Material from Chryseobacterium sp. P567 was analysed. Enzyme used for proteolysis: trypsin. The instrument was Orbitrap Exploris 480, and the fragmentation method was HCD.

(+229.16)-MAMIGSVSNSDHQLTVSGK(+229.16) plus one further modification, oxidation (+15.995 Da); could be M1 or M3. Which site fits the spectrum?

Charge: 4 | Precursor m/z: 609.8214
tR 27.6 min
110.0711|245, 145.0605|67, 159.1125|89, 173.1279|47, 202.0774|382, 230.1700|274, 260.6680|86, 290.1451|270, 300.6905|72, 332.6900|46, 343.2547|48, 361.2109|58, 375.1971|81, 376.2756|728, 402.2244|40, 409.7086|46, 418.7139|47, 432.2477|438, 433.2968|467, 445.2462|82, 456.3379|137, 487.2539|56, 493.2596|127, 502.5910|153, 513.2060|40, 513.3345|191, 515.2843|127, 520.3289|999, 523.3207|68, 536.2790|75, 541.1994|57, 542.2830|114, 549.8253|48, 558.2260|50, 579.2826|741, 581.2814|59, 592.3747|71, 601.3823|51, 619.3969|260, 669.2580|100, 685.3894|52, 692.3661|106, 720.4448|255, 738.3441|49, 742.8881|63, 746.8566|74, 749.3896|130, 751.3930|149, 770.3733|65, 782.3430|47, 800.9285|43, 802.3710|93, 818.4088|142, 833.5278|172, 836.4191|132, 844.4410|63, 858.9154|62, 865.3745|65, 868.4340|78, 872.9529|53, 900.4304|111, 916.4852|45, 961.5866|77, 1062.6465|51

With the modification on M3 there is a fit to b1 at 361.2109 and b2 at 432.2477; with it on M1 there is not. Assigned site M3: (+229.16)-MAM(+15.99)IGSVSNSDHQLTVSGK(+229.16).

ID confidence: confident
Peak labels:
ion	m/z
immonium H	110.0711
int. GS	145.0605
cleaved tag	230.1700
y3++	260.6680
b1	361.2109
y1	376.2756
b2	432.2477
y2	433.2968
b3-CH4SO	515.2843
y3	520.3289
y8++	549.8253
b3	579.2826
y4-H2O	601.3823
y4	619.3969
b5-CH4SO	685.3894
b4	692.3661
y5	720.4448
b12++	738.3441
b5	749.3896
y12++	751.3930
y13++	800.9285
b13++	802.3710
b6-H2O	818.4088
y6	833.5278
b6	836.4191
y14++	844.4410
b14++	858.9154
y15++	872.9529
b15-H2O++	900.4304
y7	961.5866